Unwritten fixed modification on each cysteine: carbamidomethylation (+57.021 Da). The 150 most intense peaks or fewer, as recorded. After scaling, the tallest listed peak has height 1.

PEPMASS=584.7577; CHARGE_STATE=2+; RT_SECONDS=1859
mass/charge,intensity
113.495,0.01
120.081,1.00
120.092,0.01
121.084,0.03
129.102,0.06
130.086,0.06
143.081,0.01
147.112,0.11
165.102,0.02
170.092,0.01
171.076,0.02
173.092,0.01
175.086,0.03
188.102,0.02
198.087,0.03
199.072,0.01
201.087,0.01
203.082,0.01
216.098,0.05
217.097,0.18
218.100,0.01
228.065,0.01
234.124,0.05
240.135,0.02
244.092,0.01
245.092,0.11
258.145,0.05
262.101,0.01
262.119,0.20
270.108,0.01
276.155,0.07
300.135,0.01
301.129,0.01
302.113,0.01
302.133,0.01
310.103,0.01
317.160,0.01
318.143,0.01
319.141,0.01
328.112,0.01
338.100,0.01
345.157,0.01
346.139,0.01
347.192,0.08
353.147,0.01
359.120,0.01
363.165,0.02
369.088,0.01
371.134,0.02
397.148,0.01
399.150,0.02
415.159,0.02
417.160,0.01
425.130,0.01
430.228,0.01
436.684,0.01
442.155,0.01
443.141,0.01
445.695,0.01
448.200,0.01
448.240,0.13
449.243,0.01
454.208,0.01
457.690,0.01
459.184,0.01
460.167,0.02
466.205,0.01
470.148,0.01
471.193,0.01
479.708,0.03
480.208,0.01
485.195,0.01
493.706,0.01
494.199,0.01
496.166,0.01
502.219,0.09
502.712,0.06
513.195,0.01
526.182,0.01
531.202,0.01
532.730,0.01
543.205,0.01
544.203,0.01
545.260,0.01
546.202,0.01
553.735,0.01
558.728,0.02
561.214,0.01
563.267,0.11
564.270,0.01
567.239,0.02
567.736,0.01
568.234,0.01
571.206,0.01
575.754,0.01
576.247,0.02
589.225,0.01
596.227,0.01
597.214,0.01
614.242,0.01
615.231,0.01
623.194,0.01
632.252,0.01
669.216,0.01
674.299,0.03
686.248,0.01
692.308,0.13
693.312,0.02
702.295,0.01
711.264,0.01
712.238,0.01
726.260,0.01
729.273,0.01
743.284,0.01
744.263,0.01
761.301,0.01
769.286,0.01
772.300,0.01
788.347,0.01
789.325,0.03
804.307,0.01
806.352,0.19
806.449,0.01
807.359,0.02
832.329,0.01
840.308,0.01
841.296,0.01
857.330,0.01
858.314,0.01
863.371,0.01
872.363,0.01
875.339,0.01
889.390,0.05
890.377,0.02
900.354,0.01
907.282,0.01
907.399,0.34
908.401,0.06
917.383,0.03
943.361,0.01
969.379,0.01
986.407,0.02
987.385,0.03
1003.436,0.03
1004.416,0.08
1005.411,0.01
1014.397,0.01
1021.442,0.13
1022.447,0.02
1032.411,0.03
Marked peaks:
- 120.081: F immonium
- 121.084: F immonium+i
- 129.102: y1-H2O
- 130.086: y1-NH3
- 147.112: y1
- 173.092: int TA
- 188.102: int NT-CO
- 198.087: int NT-H2O
- 201.087: int AE
- 216.098: int NT
- 234.124: a2
- 244.092: int NE
- 245.092: b2-NH3
- 258.145: y2-H2O
- 262.119: b2
- 276.155: y2
- 302.133: int TAE
- 345.157: b3-H2O
- 346.139: b3-NH3
- 347.192: y3
- 359.120: int NED
- 363.165: b3
- 417.160: int EDTA
- 430.228: y4-H2O
- 448.240: y4
- 449.243: y4+i
- 454.208: y8^2
- 459.184: int NTNE
- 460.167: int TNED
- 502.219: y9-H2O^2
- 502.712: y9-NH3^2
- 545.260: y5-H2O
- 563.267: y5
- 564.270: y5+i
- 575.754: prec-H2O^2
- 576.247: prec-NH3^2
- 589.225: b5-NH3
- 674.299: y6-H2O
- 692.308: y6
- 693.312: y6+i
- 788.347: y7-H2O
- 789.325: y7-NH3
- 804.307: b7-H2O
- 806.352: y7
- 807.359: y7+i
- 889.390: y8-H2O
- 890.377: y8-NH3
- 907.399: y8
- 908.401: y8+i
- 1003.436: y9-H2O
- 1004.416: y9-NH3
- 1005.411: y9-NH3+i
- 1021.442: y9
- 1022.447: y9+i
Possible sequences: {"FNTNEDTAEK": "99%"}
Modified residues: none | Calculated mass: 1167.5044 Da | Precursor error: -3.0 ppm | Intensity explained: 77% | Bond coverage: 9 of 9 | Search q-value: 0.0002 | Specificity: one end was not made by the enzyme | Order not fixed by the main ion series: none

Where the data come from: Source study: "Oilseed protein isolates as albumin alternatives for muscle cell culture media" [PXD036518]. Conditions of this sample: organism: Glycine max; material: soybean protein isolate; extract: alkaline extraction, acid precipitation, soluble at pH 7.2, ultrafiltration 3 kDa. The protease here was trypsin. Instrument: Orbitrap Exploris 480 (fragmentation by HCD).